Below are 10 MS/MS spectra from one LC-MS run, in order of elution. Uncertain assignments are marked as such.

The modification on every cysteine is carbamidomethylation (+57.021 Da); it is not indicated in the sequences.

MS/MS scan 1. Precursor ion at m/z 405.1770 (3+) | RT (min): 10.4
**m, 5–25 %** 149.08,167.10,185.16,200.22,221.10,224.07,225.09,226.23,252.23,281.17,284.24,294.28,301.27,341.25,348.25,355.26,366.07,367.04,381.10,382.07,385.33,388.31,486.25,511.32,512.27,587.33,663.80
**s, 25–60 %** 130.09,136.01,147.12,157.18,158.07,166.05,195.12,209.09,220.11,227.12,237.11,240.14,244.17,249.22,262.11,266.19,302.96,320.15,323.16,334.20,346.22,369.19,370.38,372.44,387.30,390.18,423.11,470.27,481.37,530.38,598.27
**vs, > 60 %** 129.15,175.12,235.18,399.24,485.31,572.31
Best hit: no confident match

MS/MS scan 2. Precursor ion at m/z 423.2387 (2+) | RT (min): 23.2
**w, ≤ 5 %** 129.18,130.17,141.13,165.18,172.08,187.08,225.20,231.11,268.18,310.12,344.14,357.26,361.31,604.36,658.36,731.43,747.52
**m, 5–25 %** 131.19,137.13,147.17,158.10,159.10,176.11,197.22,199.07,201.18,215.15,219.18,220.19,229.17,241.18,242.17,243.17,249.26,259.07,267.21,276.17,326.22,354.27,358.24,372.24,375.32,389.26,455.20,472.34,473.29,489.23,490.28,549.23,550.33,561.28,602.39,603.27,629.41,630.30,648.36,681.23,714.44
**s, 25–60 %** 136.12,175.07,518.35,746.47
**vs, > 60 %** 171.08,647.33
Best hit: VVEELTR - 98%
PTMs: none
Elemental formula: C36H64N10O13
Mass error: -3.1 ppm
Cleavages seen: 6 of 6
Interpreted peaks: 158.10 -> y1-NH3, 171.08 -> a2, 175.07 -> y1, 199.07 -> b2, 276.17 -> y2, 310.12 -> b3-H2O, 372.24 -> y3-NH3, 389.26 -> y3, 518.35 -> y4, 629.41 -> y5-H2O, 647.33 -> y5, 648.36 -> y5 iso1, 746.47 -> y6, 747.52 -> y6 iso1

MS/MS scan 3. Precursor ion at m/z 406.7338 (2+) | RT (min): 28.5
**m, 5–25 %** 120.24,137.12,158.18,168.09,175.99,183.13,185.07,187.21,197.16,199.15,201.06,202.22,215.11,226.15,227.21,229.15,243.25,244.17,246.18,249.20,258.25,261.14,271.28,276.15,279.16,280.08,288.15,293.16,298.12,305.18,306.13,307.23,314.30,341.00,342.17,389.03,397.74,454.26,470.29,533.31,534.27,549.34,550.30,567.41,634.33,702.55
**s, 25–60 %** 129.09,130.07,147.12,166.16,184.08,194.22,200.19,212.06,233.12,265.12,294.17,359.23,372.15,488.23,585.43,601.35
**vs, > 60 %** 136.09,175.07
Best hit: no confident match

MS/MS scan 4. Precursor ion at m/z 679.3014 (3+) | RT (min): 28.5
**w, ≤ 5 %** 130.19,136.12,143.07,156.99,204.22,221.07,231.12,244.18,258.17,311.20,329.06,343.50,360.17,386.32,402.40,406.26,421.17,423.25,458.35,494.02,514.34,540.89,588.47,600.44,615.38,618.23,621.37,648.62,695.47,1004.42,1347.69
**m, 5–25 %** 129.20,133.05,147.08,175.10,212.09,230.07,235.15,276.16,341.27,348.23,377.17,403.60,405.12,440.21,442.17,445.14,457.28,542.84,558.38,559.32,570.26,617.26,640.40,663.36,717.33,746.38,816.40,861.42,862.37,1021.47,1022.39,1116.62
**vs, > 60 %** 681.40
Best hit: unidentified

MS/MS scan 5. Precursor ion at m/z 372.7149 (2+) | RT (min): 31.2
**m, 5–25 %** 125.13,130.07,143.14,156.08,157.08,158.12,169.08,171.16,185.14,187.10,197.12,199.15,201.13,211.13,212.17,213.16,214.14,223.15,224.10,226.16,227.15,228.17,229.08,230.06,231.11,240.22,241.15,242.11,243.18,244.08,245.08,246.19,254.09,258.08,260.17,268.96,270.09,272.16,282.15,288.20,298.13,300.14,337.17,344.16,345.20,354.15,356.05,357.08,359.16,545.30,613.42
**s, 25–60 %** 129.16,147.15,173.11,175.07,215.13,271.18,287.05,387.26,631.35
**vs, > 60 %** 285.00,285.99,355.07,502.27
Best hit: no confident match

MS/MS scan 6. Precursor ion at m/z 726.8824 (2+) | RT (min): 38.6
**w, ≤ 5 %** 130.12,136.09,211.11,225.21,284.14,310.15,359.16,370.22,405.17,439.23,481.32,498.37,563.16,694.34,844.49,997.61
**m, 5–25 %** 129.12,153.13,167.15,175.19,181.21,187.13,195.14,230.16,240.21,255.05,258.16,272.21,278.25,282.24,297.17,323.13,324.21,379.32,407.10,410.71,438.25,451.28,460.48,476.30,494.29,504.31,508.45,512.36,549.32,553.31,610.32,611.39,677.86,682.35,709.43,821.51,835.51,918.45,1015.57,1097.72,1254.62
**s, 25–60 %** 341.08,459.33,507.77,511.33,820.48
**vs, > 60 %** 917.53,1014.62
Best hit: not identified

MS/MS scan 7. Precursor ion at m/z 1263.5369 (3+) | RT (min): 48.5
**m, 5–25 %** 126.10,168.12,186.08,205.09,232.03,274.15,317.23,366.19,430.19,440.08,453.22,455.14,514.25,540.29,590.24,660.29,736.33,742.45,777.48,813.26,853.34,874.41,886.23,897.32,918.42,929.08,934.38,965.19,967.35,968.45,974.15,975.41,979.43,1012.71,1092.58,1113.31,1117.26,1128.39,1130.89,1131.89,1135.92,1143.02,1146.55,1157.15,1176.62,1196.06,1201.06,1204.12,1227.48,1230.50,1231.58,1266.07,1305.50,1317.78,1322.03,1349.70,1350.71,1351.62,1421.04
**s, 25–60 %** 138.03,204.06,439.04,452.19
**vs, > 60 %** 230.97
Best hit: unknown

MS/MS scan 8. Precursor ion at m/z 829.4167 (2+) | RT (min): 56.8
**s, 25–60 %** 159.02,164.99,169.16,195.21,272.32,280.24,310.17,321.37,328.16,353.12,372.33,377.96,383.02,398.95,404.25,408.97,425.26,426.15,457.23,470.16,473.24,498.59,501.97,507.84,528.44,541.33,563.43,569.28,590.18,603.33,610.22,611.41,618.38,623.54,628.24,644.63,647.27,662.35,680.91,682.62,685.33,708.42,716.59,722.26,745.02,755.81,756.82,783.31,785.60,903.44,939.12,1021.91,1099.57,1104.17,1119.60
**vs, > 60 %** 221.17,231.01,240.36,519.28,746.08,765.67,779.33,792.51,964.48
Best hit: unidentified

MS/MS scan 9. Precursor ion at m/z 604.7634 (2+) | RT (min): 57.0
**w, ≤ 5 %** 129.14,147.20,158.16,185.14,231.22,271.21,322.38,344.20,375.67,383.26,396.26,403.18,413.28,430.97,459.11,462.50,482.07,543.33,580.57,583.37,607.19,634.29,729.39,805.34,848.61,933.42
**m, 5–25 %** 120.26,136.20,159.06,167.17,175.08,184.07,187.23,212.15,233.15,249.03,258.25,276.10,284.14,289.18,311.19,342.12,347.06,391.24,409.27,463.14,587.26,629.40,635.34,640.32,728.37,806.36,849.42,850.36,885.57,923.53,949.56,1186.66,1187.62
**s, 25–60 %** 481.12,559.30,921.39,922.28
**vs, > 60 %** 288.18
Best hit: unknown

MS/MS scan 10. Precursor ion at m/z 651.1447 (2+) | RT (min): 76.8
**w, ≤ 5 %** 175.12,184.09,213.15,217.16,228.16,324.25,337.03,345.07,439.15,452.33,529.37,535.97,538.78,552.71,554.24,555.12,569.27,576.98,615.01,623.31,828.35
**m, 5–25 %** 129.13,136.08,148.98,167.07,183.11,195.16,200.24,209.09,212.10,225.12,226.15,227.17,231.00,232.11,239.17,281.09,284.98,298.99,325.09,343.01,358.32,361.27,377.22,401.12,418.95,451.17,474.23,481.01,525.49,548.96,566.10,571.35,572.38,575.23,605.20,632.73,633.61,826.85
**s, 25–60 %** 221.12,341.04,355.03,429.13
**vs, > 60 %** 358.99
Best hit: none found

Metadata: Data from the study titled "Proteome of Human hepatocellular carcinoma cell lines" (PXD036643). The sample was obtained from Homo sapiens. Protein cleavage by trypsin. MS/MS on Q Exactive HF, fragmentation by HCD. The fragment scans are low resolution (about ±0.5 m/z).